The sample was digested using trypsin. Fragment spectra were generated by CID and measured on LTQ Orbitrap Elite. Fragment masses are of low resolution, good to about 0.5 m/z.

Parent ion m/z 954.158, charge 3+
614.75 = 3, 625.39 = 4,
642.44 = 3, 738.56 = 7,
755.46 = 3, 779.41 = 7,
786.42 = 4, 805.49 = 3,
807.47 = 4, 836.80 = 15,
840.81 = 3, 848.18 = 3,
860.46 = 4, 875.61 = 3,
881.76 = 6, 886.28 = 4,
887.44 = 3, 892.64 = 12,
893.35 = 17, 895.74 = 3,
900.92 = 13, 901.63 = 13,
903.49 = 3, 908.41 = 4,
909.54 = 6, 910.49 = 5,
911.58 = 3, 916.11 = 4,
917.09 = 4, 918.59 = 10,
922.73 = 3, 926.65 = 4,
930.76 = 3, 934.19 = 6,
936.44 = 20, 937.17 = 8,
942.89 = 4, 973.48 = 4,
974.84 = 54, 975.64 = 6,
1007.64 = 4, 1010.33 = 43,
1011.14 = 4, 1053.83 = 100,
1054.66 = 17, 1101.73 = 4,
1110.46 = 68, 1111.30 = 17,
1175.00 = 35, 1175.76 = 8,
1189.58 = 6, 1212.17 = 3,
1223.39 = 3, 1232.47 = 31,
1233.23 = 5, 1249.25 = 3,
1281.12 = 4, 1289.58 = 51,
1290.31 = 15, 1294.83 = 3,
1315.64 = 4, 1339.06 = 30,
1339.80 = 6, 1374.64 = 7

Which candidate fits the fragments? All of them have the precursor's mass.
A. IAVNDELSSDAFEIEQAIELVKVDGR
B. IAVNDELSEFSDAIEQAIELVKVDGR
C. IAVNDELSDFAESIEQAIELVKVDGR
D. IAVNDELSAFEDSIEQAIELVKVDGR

D, IAVNDELSAFEDSIEQAIELVKVDGR. b and y ion matches: 13 for A, 13 for B, 15 for C and 18 for D.

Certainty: confident
Peak assignments:
642.44: b6
755.46: b7
786.42: y7
836.80: y15 2+
900.92: y16 2+
974.84: y17 2+
1010.33: y18 2+
1053.83: y19 2+
1110.46: y20 2+
1175.00: y21 2+
1189.58: b11
1232.47: y22 2+
1289.58: y23 2+
1339.06: y24 2+